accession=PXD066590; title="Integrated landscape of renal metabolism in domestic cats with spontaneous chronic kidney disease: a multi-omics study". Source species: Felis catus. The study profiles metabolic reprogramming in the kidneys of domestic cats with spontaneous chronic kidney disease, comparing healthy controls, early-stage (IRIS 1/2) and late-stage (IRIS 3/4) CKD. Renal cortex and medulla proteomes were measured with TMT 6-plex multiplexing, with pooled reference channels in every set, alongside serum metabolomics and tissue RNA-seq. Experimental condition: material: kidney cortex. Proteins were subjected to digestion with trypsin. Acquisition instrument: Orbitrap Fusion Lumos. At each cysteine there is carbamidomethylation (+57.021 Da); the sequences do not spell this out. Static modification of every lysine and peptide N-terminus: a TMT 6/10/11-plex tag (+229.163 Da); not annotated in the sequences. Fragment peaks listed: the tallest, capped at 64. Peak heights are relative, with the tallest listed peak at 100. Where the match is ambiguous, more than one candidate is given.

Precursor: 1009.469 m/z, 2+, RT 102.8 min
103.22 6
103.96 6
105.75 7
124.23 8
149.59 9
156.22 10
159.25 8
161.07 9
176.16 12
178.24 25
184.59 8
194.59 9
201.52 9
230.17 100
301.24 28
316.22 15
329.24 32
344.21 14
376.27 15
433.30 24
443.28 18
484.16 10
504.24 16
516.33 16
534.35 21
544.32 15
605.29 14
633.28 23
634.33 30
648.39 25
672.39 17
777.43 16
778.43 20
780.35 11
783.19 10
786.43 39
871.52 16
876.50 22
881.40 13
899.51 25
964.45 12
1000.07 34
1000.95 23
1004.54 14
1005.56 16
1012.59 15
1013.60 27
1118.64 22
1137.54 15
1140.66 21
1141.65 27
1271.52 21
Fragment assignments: 634.33: y5+ | 1137.54: y9+ | 344.21: b1+ | 504.24: b2+ | 633.28: b3+ | 780.35: b4+ | 881.40: b5+ | 1271.52: b8+ | 316.22: a1+ | 605.29: a3+ | 1000.95: prec-NH3++ | 230.17: whole tag
Rank 1: NCEFTETCLPSQFR
Assignment confidence: 0.99
Other possibilities: none in contention
Elemental formula: C83[13C]4H133N22[15N]O28S2
Theoretical neutral mass: 2016.9236 Da
Intensity explained: 30%
Protein match: EGF-like domain-containing protein (LRP2, A0ABI8A380)
Residues: 1140-1153
Residues the ladder does not order: E6-C8, P10-R14